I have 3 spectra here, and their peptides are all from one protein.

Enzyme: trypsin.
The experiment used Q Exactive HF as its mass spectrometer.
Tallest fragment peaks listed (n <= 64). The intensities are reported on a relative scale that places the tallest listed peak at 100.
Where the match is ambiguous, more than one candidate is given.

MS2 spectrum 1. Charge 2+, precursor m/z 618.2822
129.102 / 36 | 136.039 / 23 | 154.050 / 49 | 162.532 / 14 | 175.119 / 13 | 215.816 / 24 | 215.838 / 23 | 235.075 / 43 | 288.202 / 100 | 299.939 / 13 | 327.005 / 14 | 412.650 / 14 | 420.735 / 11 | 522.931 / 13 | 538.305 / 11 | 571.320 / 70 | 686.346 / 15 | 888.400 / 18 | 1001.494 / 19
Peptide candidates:
1) SM(+15.99)ISDDPADIR | 0.99
Interpreted peaks:
175.119,y1
235.075,b2
288.202,y2
571.320,y5
686.346,y6
888.400,y8
1001.494,y9

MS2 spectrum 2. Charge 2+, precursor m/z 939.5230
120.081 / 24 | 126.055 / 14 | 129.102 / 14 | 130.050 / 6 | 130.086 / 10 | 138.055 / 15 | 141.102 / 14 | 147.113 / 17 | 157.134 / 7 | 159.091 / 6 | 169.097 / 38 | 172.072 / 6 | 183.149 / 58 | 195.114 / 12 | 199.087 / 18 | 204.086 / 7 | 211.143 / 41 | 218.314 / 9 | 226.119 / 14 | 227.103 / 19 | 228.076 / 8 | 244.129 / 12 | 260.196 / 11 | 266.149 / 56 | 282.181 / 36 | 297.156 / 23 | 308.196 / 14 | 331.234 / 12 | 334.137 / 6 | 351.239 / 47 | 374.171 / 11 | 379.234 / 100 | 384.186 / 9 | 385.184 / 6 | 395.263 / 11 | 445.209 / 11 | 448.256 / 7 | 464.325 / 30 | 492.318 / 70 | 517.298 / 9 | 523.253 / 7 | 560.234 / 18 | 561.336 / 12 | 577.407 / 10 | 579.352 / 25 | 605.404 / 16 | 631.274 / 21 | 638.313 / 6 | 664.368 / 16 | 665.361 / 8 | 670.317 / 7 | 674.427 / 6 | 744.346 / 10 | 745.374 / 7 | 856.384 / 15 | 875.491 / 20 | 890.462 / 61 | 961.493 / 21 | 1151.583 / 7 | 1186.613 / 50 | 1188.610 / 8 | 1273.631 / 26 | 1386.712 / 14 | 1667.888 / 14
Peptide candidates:
1) LPPAILSPQAPEFADALK | 0.99
Interpreted peaks:
120.081,F immonium
129.102,y1-H2O
130.086,y1-NH3
141.102,int(PA-CO)
147.113,y1
169.097,int(PA)
183.149,a2
195.114,int(PP)
211.143,b2
226.119,int(PQ)
227.103,int(PE)
260.196,y2
266.149,int(PPA)
282.181,int(PAI)
297.156,int(PQA)
308.196,b3
331.234,y3
334.137,int(FAD)
351.239,a4
374.171,int(PEF)
379.234,b4
384.186,int(SPQA)
395.263,int(PAIL)
445.209,int(APEF)
464.325,a5
492.318,b5
517.298,y5
523.253,int(PQAPE)
560.234,int(PEFAD)
577.407,a6
579.352,int(PPAILS)
605.404,b6
631.274,int(PEFADA)
664.368,y6
670.317,int(PQAPEF)
674.427,b7-H2O
890.462,y8
961.493,y9
1186.613,y11
1273.631,y12
1386.712,y13
1667.888,y16

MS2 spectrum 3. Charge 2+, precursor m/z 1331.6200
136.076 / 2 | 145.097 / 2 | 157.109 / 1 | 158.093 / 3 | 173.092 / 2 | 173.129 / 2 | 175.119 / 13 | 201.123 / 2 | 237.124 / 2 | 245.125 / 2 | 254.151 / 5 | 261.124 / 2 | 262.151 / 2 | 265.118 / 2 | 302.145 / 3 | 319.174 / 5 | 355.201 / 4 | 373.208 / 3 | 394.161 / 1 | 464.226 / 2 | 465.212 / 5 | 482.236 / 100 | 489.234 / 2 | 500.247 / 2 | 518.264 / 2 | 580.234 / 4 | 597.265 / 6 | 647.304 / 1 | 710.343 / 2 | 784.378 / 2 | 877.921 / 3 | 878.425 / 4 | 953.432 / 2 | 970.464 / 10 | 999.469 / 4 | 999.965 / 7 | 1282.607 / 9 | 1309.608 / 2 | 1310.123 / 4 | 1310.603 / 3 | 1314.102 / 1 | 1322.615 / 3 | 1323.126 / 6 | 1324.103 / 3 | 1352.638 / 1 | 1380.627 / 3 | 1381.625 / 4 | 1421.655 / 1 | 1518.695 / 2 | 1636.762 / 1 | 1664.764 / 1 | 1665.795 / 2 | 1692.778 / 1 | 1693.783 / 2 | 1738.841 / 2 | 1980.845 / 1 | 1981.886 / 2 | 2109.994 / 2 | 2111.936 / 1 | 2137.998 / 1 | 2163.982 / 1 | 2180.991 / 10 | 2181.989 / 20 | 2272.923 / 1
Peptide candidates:
1) ATVTYEGGETSQRPSQPYIDYGSR | 0.99
Interpreted peaks:
136.076,Y immonium
145.097,a2
157.109,y1-H2O
158.093,y1-NH3
173.092,b2
173.129,int(TV-CO)
175.119,y1
201.123,int(TV)
237.124,int(TY-CO)
245.125,y2-NH3
254.151,b3-H2O
261.124,int(PY)
262.151,y2
265.118,int(TY)
302.145,y3-NH3
319.174,y3
355.201,b4-H2O
373.208,b4
394.161,int(TYE)
464.226,y4-H2O
465.212,y4-NH3
482.236,y4
489.234,int(PYID)
518.264,b5-H2O
580.234,y5-NH3
597.265,y5
647.304,b6-H2O
710.343,y6
877.921,y15^2+
878.425,y15^2+ M+1
953.432,y8-NH3
970.464,y8
999.469,y18^2+
999.965,y18^2+ M+1
1282.607,y11
1322.615,precursor-H2O^2+
1323.126,precursor-H2O^2+ M+1
1352.638,a13
1380.627,b13
1381.625,b13 M+1
1636.762,y14-NH3
1692.778,b16
1693.783,b16 M+1
2163.982,b20-NH3
2180.991,b20
2181.989,b20 M+1

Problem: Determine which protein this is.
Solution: Laccase abr2 (abr2, E9RBR0, Aspergillus fumigatus).

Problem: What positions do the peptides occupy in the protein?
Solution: SMISDDPADIR (147-157), ATVTYEGGETSQRPSQPYIDYGSR (359-382), LPPAILSPQAPEFADALK (440-457).

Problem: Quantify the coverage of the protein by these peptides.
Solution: Of the 587 residues in the protein, the peptides cover 53, or 9%.